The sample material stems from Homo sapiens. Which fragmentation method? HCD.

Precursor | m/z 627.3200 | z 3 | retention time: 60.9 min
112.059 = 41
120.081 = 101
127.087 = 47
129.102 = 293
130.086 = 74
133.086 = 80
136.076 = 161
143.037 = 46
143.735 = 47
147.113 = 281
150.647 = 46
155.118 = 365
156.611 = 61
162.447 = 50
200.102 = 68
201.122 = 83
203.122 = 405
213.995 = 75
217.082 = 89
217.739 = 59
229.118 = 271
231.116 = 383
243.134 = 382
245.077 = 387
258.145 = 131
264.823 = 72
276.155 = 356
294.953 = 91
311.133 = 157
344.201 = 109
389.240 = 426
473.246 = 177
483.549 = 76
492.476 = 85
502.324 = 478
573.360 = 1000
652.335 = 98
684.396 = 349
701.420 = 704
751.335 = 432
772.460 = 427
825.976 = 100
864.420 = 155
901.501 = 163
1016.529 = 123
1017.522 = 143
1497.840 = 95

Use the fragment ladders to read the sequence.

The precursor ion at m/z 627.3200 carries charge 3+, so its neutral mass is 1878.938 Da.

y ions read from the C-terminal end; the starting point is water plus a proton (19.018):
y1 147.113: +128.095 = K
y2 276.155: +129.042 = E
y3 389.240: +113.085 = L/I
y4 502.324: +113.084 = L/I
y5 573.360: +71.036 = A
y6 701.420: +128.060 = Q
y7 772.460: +71.040 = A
y8 901.501: +129.041 = E
y9 1016.529: +115.028 = D
From the last y ion to the whole peptide (MH+): 863.42 = unidentified residues

In the b series, reading runs from the N-terminus and begins at a proton (1.007):
b2 231.116: +230.109 = a gap (could be E + T, or M + V, in either order)
b3 344.201: +113.085 = L/I
b4 473.246: +129.045 = E
b6 751.335: +278.089 = a gap (could be D + Y, or F + M, or M + M(+15.99), in either order)
b7 864.420: +113.085 = L/I

Reading, N- to C-terminus: [230.109]LE[278.089]LDEAQALLEK (unresolved stretches are given as masses). L stands for leucine or isoleucine, which have the same mass.

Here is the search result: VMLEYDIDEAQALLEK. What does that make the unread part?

VM weighs 230.109, for the gap of 230.109.
YD weighs 278.090, for the gap of 278.089.
The peptide's calculated mass is 1878.928 Da.

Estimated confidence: 90%
Annotation:
ion	m/z
y1-H2O	129.102
y1-NH3	130.086
imm. Y	136.076
y1	147.113
int(AQ)	200.102
int(DI-CO)	201.122
a2	203.122
int(DE-CO)	217.082
int(DI)	229.118
b2	231.116
int(LE)	243.134
int(DE)	245.077
y2-H2O	258.145
y2	276.155
b3	344.201
y3	389.240
b4	473.246
y4	502.324
y5	573.360
y6-NH3	684.396
y6	701.420
b6	751.335
y7	772.460
b7	864.420
y8	901.501
y9	1016.529